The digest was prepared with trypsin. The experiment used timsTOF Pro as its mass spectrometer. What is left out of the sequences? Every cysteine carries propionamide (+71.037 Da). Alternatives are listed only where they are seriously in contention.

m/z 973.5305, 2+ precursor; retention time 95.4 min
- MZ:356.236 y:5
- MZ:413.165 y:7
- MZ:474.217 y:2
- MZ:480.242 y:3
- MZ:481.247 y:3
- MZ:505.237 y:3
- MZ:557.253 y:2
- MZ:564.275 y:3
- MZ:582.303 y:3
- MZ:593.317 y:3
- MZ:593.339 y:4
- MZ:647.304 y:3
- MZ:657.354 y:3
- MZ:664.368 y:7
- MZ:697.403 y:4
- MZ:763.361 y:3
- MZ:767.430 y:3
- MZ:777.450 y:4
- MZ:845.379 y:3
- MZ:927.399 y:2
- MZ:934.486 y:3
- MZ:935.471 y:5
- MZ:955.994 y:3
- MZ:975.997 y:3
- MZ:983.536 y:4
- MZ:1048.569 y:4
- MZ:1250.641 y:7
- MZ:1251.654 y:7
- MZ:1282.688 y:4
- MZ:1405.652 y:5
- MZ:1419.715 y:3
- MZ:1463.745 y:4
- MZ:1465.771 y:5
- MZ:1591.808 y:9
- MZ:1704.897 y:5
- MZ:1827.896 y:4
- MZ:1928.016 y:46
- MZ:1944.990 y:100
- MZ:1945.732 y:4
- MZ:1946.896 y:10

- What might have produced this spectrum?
  QLIQGGVAECVLALGFEK
Confidence in the match: near certain

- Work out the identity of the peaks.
  480.242 = y(4) | 593.339 = y(5) | 664.368 = y(6) | 767.430 = b(8) | 777.450 = y(7) | 1250.641 = y(11) | 1251.654 = y(11) 13C | 1282.688 = b(12) | 1463.745 = y(14) | 1591.808 = y(15) | 1704.897 = y(16)

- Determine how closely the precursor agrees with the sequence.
  +6.2 ppm, based on a calculated m/z of 973.5244.

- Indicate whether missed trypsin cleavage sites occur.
  No missed sites.